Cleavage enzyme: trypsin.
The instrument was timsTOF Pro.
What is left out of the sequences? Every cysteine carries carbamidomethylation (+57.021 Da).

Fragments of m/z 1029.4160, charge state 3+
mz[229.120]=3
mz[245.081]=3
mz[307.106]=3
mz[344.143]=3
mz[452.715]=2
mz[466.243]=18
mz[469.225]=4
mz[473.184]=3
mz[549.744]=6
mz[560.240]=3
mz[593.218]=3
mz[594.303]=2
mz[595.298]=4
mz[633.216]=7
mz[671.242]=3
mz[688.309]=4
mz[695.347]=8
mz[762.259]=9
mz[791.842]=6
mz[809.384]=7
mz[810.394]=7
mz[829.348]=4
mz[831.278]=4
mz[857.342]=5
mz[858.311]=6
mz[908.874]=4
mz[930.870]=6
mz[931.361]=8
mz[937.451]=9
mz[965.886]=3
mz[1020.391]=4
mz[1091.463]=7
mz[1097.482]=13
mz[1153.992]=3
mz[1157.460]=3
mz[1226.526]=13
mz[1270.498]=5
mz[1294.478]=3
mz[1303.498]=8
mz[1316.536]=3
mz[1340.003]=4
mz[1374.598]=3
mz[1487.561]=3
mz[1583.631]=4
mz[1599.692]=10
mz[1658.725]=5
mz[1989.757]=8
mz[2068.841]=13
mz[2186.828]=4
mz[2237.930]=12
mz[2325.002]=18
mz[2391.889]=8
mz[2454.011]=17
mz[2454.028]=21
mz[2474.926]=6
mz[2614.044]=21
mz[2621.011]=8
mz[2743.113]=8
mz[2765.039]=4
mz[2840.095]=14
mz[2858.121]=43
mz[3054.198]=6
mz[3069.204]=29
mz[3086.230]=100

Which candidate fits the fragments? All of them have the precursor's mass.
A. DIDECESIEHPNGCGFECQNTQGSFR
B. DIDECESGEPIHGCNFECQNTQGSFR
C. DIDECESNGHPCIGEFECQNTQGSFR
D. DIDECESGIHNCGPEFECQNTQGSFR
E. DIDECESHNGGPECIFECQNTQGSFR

Answer: D

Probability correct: 0.99
Interpreted peaks: parent (3086.230) | y_24 (2858.121) | y_21 (2454.028) | y_22 (2614.044) | y_4 (466.243) | y_20 (2325.002) | y_24-H2O (2840.095) | y_10 (1226.526) | y_9 (1097.482) | y_19 (2237.930) | y_13 (1599.692) | y_8 (937.451) | b_6 (762.259) | y_23 (2743.113) | y_6 (695.347) | b_20 (2391.889) | b_17 (1989.757) | b_22 (2621.011) | b_5 (633.216) | y_7 isotope (810.394) | y_7 (809.384) | b_16++ (930.870) | y_13-NH3++ (791.842) | b_21-H2O (2474.926) | b_11 (1270.498) | b_15++ (857.342) | b_7-H2O (831.278) | b_24 (2765.039) | y_8++ (469.225) | y_15++ (908.874) | b_3 (344.143) | b_4 (473.184) | b_2 (229.120) | y_16++ (965.886) | b_13 (1487.561) | y_20-H2O++ (1153.992) | y_5 (594.303)